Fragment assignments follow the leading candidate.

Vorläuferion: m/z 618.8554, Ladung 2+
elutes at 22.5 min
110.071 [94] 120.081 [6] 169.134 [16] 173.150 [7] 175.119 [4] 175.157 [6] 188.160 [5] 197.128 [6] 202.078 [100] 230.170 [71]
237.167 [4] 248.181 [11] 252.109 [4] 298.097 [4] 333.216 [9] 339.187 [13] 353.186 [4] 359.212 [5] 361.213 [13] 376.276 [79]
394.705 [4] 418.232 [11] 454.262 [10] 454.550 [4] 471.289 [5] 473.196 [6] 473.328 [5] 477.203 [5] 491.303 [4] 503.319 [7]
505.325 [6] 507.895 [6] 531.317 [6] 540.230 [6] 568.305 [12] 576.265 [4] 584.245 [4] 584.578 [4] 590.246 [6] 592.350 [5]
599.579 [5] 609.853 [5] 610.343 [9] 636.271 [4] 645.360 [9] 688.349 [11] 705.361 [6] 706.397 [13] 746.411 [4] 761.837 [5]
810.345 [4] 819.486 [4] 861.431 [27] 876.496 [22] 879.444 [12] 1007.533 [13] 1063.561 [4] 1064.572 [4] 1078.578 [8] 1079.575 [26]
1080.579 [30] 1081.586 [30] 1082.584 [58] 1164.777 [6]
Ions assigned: 376.28: y1 +K[+229.1629]; 491.30: y2 +D; 592.35: y3 +T; 706.40: y4 +N; 819.49: y5 +L; 876.50: y6 +G; 361.21: b1 +[+229.1629]-M; 418.23: b2 +G; 531.32: b3 +L; 645.36: b4 +N; 746.41: b5 +T; 861.43: b6 +D; 333.22: a1; 503.32: a3; 609.85: p-18^2; 610.34: p-17^2; 230.17: whole tag
First choice: [+229.1629]-MGLNTDK[+229.1629]
Assignment confidence: secure
Modified residues: a TMT 6/10/11-plex tag on the N-terminus and a TMT 6/10/11-plex tag on K7
Molecular formula: C47[13C]8H95N11[15N]2O16S
Monoisotopic mass: 1235.6950 Da
Precursor error: +1.0 ppm
Cleavages seen: 6 of 6
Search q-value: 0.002
Cleavage: one end was not made by the enzyme

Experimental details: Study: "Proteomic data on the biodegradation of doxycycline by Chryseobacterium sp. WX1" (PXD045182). Species sampled: Chryseobacterium sp. P567. Recorded for this sample: strain: WX1; material: cells; time: 24 h; medium: doxycycline degradation medium. Cleaved with trypsin. Instrument used: Orbitrap Exploris 480. Fragmentation used: HCD.